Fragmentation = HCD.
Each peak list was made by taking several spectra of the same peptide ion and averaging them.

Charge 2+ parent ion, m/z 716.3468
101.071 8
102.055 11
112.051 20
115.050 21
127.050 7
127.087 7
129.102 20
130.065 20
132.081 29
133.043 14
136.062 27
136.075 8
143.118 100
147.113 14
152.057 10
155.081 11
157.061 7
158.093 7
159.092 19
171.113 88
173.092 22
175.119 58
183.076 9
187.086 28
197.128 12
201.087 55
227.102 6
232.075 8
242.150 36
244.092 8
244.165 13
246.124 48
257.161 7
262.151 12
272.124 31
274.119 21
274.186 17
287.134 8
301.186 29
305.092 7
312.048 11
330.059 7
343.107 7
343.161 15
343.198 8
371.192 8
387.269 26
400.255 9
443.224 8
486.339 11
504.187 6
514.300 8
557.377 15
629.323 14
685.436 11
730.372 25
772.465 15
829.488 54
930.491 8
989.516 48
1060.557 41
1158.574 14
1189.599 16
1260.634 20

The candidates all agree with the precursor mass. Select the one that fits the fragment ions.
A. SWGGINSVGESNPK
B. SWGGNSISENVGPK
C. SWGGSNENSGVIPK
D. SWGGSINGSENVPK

The answer is SWGGNSISENVGPK, option B. Tally of matched b and y ions: 5 for A, 9 for B, 4 for C and 5 for D.

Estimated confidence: high, 99%
What each peak is: immonium E 102.055, y1-H2O 129.102, y1 147.113, immonium W 159.092, y2 244.165, a2 246.124, b2 274.119, y3 301.186, y4 400.255, y5 514.300, y7 730.372, y9 930.491, y12 1158.574